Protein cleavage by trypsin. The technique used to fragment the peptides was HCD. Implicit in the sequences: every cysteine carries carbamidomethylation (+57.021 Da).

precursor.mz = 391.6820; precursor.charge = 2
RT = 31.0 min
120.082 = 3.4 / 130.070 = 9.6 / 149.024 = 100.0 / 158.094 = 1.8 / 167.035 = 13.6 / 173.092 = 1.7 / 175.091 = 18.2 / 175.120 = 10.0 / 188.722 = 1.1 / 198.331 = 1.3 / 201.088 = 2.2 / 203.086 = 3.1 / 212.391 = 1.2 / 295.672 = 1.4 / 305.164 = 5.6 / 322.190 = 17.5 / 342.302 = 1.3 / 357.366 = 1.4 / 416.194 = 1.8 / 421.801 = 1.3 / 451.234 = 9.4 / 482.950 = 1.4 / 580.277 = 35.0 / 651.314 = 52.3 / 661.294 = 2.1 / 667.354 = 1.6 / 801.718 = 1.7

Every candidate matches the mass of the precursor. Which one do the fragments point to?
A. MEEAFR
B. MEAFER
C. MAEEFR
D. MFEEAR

C fits best. b and y ions matched to peaks: 3 for A, 3 for B, 6 for C and 2 for D.

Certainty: confident
Fragment ions:
Imm-F: 120.082
y1-NH3: 158.094
int(AE-CO): 173.092
a2: 175.091
y1: 175.120
int(AE): 201.088
b2: 203.086
y2-NH3: 305.164
y2: 322.190
y3: 451.234
y4: 580.277
y5: 651.314